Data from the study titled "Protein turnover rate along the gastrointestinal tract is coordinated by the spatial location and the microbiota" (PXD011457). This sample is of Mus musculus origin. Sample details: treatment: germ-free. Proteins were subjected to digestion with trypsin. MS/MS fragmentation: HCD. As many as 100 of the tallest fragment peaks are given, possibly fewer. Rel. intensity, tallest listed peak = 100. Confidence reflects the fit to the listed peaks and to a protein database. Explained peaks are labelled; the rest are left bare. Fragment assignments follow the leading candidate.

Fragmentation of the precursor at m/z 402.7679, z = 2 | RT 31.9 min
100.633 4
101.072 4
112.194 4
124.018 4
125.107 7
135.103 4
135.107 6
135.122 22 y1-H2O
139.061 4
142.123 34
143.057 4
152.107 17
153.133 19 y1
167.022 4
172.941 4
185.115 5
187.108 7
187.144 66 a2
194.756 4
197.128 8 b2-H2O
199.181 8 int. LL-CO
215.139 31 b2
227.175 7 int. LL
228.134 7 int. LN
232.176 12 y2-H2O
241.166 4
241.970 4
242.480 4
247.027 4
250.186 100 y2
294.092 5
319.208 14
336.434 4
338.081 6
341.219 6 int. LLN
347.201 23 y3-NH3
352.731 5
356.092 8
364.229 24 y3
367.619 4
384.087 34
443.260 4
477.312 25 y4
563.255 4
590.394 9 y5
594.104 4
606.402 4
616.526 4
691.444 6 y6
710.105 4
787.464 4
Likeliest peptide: LTLLNPK[Label:13C(6)], very strong, 99%
Mods: a heavy SILAC label on K7 | Chemical formula: C31[13C]6H67N9O10 | Theoretical neutral mass: 803.5212 Da | Bonds covered: 6 of 6 | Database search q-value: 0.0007 | Protein's organism: Mus musculus | Precursor neutral mass: 803.521 Da